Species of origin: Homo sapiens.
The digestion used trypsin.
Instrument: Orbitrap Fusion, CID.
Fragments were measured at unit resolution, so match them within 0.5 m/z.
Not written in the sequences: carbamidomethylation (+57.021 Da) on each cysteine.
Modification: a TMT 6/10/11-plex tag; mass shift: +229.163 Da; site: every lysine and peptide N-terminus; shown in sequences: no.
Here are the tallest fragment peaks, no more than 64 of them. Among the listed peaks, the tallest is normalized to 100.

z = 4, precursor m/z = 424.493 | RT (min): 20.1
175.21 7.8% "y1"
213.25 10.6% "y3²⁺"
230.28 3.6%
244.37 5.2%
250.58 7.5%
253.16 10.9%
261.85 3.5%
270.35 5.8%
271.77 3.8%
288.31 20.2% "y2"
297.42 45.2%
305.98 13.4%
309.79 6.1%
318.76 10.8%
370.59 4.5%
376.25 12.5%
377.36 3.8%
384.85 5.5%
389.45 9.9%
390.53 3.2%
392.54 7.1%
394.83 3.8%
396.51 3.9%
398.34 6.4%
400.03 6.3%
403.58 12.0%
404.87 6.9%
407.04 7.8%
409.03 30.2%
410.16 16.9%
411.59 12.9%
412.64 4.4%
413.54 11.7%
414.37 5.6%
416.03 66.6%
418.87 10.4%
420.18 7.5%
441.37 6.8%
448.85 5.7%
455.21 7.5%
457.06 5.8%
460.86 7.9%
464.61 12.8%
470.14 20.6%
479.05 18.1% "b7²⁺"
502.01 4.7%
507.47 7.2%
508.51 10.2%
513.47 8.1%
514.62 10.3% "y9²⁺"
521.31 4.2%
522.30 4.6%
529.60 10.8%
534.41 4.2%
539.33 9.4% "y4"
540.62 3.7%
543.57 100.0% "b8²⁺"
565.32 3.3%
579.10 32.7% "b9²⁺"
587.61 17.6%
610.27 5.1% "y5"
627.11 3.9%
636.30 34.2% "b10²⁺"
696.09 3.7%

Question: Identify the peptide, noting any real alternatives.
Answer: LRAPTSTEANHIR (confidence 99%)

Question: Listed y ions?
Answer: y1, y2, y3, y4, y5 and y9.

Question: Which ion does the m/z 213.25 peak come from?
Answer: The peak at m/z 213.25 is y3²⁺: the last 3 residues (HIR), charge 2+.

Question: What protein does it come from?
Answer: Nucleolar protein 14 (NOP14, P78316), residues 672 to 684.

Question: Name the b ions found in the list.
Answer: b7, b8, b9 and b10.